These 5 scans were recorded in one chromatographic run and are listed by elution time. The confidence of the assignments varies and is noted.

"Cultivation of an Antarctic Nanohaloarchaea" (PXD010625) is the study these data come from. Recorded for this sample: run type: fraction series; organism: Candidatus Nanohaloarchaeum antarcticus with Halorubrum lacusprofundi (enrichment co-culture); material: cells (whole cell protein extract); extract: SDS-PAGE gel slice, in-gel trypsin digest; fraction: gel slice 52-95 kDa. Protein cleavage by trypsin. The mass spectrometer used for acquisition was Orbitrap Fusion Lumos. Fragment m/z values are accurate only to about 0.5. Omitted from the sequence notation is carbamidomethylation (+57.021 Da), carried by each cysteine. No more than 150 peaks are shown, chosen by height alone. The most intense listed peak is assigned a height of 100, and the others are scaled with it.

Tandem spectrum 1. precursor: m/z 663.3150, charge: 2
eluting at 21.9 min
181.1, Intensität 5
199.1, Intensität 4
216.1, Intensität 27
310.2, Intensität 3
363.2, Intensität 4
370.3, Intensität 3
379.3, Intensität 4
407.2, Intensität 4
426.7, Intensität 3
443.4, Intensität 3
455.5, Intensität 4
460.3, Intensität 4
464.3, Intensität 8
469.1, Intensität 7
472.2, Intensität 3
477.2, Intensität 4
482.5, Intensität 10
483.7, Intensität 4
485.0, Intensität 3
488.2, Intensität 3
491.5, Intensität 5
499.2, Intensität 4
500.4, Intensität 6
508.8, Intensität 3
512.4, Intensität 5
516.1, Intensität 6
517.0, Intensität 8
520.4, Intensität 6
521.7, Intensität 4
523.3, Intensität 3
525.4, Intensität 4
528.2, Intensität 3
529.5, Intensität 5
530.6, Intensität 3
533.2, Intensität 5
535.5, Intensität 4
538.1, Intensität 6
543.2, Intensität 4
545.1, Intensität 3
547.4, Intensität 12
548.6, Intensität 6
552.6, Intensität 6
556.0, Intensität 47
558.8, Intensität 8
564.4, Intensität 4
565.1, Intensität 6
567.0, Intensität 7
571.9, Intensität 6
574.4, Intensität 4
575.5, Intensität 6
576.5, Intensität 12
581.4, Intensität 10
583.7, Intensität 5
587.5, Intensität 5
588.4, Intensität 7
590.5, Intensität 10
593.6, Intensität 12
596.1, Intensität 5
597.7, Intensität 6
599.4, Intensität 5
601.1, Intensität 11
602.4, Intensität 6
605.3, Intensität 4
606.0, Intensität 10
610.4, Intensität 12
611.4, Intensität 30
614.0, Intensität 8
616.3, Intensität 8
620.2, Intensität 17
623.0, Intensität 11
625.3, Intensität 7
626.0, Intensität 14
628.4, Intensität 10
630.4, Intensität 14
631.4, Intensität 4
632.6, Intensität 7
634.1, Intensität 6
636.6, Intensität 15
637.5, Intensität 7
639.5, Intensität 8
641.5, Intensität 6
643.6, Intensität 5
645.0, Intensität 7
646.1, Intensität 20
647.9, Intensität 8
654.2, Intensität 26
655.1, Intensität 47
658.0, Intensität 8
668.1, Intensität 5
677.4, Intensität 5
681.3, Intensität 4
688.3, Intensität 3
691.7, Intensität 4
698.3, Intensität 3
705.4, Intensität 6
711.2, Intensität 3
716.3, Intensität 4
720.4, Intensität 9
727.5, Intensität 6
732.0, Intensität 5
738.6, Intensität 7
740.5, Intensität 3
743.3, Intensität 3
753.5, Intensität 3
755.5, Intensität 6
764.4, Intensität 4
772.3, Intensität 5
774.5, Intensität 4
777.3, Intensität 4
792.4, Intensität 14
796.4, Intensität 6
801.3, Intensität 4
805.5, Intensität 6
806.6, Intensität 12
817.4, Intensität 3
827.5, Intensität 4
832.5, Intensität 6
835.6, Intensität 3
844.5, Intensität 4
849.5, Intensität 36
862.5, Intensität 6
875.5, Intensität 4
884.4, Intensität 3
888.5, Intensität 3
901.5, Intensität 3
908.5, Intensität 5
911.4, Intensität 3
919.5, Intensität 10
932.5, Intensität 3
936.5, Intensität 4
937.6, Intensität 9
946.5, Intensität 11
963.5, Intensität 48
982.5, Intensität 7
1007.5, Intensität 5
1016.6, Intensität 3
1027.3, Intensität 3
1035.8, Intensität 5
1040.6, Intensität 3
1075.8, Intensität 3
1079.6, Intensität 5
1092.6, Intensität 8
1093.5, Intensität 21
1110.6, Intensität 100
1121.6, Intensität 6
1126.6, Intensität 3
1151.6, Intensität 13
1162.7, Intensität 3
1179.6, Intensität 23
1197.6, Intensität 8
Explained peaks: none
Candidate sequences: no reliable match

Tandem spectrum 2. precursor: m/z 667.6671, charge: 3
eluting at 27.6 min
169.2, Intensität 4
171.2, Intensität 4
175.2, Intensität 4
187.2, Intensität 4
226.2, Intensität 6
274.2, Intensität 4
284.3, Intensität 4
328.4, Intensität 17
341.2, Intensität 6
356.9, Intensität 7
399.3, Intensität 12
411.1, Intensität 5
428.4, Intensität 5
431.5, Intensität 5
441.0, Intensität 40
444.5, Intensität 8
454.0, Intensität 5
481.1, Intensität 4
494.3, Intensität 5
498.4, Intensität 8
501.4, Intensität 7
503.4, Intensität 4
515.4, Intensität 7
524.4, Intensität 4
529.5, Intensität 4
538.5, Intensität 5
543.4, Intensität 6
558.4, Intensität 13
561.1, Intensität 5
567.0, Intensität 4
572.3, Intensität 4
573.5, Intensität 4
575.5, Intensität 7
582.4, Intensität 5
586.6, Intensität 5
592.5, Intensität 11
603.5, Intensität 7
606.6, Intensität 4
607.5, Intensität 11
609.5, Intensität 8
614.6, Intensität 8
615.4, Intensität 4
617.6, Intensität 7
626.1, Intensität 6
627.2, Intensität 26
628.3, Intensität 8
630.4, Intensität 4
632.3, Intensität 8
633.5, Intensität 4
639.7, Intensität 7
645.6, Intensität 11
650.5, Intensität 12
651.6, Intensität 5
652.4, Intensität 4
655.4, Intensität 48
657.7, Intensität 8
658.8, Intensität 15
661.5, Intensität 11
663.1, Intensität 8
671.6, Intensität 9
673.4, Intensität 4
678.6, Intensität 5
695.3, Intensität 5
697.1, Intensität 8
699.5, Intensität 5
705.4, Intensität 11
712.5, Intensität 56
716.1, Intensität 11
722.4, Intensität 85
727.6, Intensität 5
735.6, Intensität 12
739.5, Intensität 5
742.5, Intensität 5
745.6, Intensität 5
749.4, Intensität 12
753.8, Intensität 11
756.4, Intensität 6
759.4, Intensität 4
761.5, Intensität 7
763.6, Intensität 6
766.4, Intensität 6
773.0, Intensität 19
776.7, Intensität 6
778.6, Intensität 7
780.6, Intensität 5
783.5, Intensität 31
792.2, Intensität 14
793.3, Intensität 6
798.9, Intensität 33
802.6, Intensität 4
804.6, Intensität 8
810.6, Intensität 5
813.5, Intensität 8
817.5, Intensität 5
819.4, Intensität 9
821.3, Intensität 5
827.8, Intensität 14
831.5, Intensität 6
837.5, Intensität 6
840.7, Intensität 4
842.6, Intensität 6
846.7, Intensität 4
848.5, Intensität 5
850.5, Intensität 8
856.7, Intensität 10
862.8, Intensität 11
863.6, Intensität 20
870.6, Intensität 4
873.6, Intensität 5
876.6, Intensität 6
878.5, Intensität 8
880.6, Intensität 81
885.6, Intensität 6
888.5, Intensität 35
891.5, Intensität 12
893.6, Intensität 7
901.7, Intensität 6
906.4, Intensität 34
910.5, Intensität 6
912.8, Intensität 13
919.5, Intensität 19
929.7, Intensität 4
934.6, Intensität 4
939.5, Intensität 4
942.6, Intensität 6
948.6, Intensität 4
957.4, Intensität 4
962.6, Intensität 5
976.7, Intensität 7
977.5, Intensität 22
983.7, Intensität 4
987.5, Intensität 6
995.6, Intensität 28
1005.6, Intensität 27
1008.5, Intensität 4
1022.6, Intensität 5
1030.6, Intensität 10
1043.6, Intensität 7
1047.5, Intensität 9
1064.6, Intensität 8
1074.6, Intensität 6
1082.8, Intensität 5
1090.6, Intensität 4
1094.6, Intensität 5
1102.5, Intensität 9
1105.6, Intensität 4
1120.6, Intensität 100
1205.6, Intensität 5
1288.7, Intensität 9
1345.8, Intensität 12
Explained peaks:
- 175.2: y1 +R
- 274.2: y2 +V
- 501.4: y5 +GVA
- 558.4: y6 +G
- 655.4: y7 +P
- 328.4: y7++
- 712.5: y8 +G
- 783.5: y9 +A
- 880.6: y10 +P
- 441.0: y10++
- 995.6: y11 +D
- 1094.6: y12 +V
- 607.5: b5
- 722.4: b6 +D
- 819.4: b7 +P
- 906.4: b8 +S
- 1005.6: b9 +V
- 1120.6: b10 +D
- 1288.7: b12 +PA
- 1345.8: b13 +G
- 705.4: b6-NH3
- 888.5: b8-H2O
- 987.5: b9-H2O
- 1102.5: b10-H2O
- 977.5: a9 or y11-H2O
- 661.5: prec-H2O+++
Candidate sequences:
#1 RGTEYDPSVDPAGPGGVAVR as its M+1 isotope (99%)
Modified residues: none
Elemental formula: C85H134N26O30
Monoisotopic mass: 1998.9759 Da
Explained intensity: 45%

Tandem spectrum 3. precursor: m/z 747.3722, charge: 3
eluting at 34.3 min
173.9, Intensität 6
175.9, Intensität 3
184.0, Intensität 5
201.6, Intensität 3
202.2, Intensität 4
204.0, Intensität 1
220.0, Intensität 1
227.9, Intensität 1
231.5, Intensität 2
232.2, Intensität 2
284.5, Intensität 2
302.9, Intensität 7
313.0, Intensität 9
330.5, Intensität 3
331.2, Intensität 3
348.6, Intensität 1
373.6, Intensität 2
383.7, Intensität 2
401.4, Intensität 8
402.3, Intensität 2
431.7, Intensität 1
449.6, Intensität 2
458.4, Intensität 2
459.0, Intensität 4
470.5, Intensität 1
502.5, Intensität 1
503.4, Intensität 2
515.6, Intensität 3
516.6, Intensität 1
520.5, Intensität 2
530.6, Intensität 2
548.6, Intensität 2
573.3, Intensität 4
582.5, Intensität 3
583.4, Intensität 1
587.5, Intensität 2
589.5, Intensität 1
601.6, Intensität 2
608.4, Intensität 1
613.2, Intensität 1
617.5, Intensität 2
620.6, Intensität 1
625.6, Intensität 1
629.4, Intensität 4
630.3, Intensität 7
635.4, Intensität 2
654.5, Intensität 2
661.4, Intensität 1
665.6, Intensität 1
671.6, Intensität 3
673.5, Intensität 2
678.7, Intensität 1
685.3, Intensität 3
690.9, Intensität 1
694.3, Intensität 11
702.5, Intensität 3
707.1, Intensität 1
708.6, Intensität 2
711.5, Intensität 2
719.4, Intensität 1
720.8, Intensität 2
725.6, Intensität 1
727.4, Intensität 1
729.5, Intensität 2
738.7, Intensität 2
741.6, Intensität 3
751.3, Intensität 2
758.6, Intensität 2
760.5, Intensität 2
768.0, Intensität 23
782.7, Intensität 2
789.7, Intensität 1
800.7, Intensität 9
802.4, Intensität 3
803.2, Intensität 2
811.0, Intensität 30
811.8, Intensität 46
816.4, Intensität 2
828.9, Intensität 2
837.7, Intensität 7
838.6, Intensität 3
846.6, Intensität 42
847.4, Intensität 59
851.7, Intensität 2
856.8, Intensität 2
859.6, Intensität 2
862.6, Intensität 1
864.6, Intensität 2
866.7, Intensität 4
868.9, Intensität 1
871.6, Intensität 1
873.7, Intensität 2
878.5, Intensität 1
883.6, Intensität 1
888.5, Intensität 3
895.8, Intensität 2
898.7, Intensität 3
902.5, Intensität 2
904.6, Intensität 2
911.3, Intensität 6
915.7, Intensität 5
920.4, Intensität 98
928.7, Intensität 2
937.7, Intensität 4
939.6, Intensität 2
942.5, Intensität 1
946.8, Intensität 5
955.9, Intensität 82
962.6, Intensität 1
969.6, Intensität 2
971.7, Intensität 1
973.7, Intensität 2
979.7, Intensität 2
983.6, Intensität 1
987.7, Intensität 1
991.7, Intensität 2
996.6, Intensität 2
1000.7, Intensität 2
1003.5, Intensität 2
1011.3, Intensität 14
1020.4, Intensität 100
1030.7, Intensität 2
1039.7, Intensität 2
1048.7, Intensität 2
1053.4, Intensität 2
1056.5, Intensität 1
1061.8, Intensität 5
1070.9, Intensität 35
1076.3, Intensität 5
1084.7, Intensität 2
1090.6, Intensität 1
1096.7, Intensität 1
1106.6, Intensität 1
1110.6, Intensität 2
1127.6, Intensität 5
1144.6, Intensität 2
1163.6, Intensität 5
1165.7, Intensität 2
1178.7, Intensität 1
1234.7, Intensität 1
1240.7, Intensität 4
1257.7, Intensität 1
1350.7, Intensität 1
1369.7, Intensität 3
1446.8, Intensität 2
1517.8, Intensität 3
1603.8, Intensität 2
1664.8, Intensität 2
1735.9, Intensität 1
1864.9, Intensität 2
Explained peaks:
- 515.6: y4
- 671.6: y5 +R
- 800.7: y6 +E
- 915.7: y7 +D
- 629.4: y10++ +LND
- 694.3: y11++ +E
- 811.0: y13++ +SF
- 846.6: y14++ +A
- 920.4: y15++ +F
- 955.9: y16++ +A
- 1020.4: y17++ +E
- 1070.9: y18++ +T
- 330.5: b3 +VTE
- 401.4: b4 +A
- 720.8: b13++
- 782.7: y6-H2O
- 898.7: y7-NH3
- 837.7: y14-H2O++
- 1011.3: y17-H2O++
- 520.5: a5
- 402.3: b4 isotope
Candidate sequences:
#1 VTEAFASFELNDDERQLVR as its M+1 isotope (70%)
#2 VTEAFASFELN[+0.9840]DDERQLVR (25%)

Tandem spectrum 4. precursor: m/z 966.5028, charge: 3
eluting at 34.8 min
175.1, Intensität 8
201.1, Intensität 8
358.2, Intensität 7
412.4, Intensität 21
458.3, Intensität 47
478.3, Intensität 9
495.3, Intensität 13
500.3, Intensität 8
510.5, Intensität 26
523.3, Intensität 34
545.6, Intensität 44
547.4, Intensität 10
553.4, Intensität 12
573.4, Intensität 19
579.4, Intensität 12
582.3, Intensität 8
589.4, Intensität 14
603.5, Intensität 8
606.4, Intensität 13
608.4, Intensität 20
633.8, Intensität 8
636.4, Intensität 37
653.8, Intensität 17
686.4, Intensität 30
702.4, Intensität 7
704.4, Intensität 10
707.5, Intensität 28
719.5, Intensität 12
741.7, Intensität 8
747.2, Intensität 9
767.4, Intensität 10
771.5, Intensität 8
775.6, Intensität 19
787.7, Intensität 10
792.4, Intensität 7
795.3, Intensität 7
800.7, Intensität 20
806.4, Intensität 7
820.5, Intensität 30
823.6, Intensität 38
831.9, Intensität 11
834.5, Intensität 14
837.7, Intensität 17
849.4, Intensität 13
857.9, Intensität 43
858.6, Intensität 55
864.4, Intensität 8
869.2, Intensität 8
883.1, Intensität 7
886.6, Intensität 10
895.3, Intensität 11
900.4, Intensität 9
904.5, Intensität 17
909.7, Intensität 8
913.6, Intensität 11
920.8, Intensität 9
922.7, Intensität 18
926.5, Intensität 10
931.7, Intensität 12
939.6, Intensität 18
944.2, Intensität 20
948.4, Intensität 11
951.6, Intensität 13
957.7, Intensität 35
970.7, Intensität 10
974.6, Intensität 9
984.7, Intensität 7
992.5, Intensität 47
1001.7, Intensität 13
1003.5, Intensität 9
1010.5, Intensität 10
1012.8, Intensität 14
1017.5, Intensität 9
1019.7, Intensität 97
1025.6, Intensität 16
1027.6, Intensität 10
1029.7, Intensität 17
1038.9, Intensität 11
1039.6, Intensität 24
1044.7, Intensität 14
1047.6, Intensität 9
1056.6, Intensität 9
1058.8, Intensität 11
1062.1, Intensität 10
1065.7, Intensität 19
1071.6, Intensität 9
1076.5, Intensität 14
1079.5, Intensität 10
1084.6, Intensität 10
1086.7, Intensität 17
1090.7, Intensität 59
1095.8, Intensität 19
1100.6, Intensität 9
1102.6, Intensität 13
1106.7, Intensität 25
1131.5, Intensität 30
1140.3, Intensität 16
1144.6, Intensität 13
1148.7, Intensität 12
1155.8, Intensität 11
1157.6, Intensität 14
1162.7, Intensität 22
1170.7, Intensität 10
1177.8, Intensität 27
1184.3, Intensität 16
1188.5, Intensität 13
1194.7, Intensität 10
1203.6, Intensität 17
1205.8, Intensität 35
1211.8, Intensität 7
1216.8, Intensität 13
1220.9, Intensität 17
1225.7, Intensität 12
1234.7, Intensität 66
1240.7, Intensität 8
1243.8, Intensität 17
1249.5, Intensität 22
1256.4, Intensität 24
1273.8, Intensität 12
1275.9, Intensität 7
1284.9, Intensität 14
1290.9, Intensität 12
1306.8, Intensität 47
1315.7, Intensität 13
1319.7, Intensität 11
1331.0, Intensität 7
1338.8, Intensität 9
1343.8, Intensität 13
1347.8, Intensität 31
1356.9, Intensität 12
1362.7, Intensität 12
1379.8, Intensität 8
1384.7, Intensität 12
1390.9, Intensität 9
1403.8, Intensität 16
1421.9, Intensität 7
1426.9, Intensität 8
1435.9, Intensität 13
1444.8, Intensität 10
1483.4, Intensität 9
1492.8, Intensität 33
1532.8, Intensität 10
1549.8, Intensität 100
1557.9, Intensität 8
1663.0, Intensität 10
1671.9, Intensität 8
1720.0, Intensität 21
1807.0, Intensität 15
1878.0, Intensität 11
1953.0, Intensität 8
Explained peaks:
- 175.1: y1 +R
- 201.1: y3++ +IL
- 458.3: y4 +G
- 573.4: y5 +D
- 686.4: y6 +L
- 823.6: y7 +H
- 412.4: y7++
- 922.7: y8 +V
- 1019.7: y9 +P
- 510.5: y9++
- 1090.7: y10 +A
- 1205.8: y11 +D
- 603.5: y11++
- 1306.8: y12 +T
- 1435.9: y13 +E
- 1492.8: y14 +G
- 747.2: y14++
- 1549.8: y15 +G
- 1663.0: y16 +I
- 1720.0: y17 +G
- 1010.5: y20++ +DNA
- 1095.8: y22++ +IG
- 1256.4: y25++ +HIA
- 1384.7: y28++ +GTV
- 523.3: b6
- 636.4: b7 +I
- 707.5: b8 +A
- 820.5: b9 +I
- 992.5: b11 +GD
- 1177.8: b13 +NA
- 589.4: b13++
- 1234.7: b14 +G
- 1347.8: b15 +I
- 1807.0: b20
- 1878.0: b21 +A
- 939.6: b21++
- 1162.7: b25++
- 806.4: y7-NH3
- 1532.8: y15-NH3
- 358.2: a5
- 495.3: a6
- 608.4: a7
- 1001.7: y20-H2O++ or y9-H2O
Candidate sequences:
#1 AGGTVHIAIGDNAGIGGETDAPVHLDGILR as its M+1 isotope (99%)
Modified residues: none
Elemental formula: C124H202N38O42
Monoisotopic mass: 2895.4839 Da
Explained intensity: 45%

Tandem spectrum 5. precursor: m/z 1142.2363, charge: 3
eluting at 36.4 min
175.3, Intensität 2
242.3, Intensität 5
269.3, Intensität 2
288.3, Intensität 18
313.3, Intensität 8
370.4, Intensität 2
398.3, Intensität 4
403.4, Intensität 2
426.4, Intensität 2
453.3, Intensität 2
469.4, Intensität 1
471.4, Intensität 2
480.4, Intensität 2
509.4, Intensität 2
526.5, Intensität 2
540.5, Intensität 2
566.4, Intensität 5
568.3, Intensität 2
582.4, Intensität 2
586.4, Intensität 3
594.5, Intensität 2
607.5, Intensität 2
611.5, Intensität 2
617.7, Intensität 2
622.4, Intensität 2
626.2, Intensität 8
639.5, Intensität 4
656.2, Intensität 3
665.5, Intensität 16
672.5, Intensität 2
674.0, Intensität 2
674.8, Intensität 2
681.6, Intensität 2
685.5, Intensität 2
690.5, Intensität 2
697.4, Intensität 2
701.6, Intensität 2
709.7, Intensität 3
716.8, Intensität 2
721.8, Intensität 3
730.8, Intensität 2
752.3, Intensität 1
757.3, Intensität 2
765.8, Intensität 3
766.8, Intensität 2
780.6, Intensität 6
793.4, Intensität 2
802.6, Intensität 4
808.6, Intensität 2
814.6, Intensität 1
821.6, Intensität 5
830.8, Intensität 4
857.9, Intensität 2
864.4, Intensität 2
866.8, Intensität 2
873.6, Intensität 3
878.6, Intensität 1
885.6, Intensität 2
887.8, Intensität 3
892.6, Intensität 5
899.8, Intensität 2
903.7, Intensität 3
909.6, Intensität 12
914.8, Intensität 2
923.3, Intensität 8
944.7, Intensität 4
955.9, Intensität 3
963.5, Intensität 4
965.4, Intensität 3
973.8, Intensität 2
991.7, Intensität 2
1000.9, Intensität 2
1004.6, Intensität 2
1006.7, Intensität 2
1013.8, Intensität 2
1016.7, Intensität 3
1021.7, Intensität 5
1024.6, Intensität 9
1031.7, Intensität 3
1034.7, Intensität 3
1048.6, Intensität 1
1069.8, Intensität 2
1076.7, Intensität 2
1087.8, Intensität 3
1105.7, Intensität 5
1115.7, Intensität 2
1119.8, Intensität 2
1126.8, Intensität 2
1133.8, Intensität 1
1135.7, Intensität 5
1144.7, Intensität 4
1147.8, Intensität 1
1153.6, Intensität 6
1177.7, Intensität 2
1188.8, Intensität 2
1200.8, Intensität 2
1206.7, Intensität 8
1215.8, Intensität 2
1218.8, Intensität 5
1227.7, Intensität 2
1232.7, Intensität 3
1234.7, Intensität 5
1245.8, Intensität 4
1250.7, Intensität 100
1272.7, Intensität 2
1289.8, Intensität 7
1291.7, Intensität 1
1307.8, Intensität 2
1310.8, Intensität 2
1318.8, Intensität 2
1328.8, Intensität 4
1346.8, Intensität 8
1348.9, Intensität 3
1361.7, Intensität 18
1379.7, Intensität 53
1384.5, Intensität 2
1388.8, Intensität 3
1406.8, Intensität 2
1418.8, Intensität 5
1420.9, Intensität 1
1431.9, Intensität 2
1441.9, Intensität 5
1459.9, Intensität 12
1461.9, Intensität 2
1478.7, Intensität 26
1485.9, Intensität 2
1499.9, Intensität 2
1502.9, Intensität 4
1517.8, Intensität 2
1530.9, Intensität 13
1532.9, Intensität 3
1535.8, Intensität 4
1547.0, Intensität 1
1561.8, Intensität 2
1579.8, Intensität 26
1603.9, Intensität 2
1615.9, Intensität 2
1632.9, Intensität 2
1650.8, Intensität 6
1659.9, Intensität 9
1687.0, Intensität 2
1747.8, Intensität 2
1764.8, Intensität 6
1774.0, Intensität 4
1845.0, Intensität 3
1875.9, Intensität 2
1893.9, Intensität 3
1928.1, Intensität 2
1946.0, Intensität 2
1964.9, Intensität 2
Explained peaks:
- 288.3: y2 +IR
- 403.4: y3 +D
- 566.4: y4 +Y
- 665.5: y5 +V
- 780.6: y6 +D
- 909.6: y7 +E
- 1024.6: y8 +D
- 1153.6: y9 +E
- 1250.7: y10 +P
- 1379.7: y11 +E
- 690.5: y11++
- 1478.7: y12 +V
- 1579.8: y13 +T
- 1650.8: y14 +A
- 1764.8: y15 +N
- 1893.9: y16 +E
- 1964.9: y17 +A
- 242.3: b2 +LQ
- 313.3: b3 +A
- 426.4: b4 +L
- 639.5: b7 +GGV
- 873.6: b9 +PH
- 944.7: b10 +A
- 1031.7: b11 +S
- 1144.7: b12 +L
- 1245.8: b13 +T
- 1346.8: b14 +T
- 1459.9: b15 +L
- 1530.9: b16 +A
- 1659.9: b17 +E
- 1774.0: b18 +N
- 1845.0: b19 +A
- 923.3: b19++
- 1087.8: b22++ +TVE
- 1200.8: b24++ +PE
- 1232.7: y10-H2O
- 1361.7: y11-H2O
- 1561.8: y13-H2O
- 1632.9: y14-H2O
- 1747.8: y15-NH3
- 1126.8: b12-H2O
- 1227.7: b13-H2O
- 1328.8: b14-H2O
- 1441.9: b15-H2O
- 398.3: a4
- 611.5: a7
- 1431.9: a15
Candidate sequences:
#1 LQALGGVPHASLTTLAENATVEPEDEDVYDIR as its M+1 isotope (99%)
Modified residues: none
Elemental formula: C148H235N39O54
Monoisotopic mass: 3422.6842 Da
Explained intensity: 64%